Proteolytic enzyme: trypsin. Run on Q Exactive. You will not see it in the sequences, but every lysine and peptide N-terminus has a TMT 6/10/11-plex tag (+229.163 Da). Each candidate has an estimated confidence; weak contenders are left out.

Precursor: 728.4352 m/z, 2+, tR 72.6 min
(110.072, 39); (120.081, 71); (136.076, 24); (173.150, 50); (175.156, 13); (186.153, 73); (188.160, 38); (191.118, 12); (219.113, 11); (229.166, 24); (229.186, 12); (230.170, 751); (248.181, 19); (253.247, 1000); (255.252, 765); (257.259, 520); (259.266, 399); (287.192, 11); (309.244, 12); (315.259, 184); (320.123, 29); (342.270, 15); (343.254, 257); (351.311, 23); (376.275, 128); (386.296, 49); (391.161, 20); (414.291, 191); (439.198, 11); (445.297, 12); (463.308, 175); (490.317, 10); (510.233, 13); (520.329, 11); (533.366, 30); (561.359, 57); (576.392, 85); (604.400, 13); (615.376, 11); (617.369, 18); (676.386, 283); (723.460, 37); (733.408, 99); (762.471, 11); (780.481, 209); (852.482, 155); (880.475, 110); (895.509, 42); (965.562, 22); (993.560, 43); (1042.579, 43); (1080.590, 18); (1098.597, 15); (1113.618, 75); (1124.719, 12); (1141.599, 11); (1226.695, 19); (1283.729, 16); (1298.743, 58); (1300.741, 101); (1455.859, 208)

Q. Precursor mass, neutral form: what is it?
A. 1454.856 Da; that is (m/z − 1.00728) times 2.

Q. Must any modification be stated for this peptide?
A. No, nothing to report.

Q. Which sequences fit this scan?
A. LAFDGFLSK
Est. probability: 0.99

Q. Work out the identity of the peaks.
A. 120.081 is F immonium; 230.170 is tag ion; 315.259 is a1+; 320.123 is int. FDG; 343.254 is b1+; 376.275 is y1+; 386.296 is a2+; 391.161 is int. AFDG; 414.291 is b2+; 445.297 is y2-H2O+; 463.308 is y2+; 533.366 is a3+; 561.359 is b3+; 576.392 is y3+; 676.386 is b4+; 723.460 is y4+; 733.408 is b5+; 762.471 is y5-H2O+; 780.481 is y5+; 852.482 is a6+; 880.475 is b6+; 895.509 is y6+; 965.562 is a7+; 993.560 is b7+; 1042.579 is y7+; 1080.590 is b8+; 1113.618 is y8+; 1455.859 is prec+

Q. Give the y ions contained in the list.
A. y1, y2, y3, y4, y5, y6, y7 and y8.

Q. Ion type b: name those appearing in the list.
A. b1, b2, b3, b4, b5, b6, b7 and b8.

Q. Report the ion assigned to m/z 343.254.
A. m/z 343.254 is assigned as b1+, that is, the first residue (L), charge 1+.

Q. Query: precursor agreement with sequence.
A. The deviation from the calculated m/z of 728.4342 is +1.3 ppm.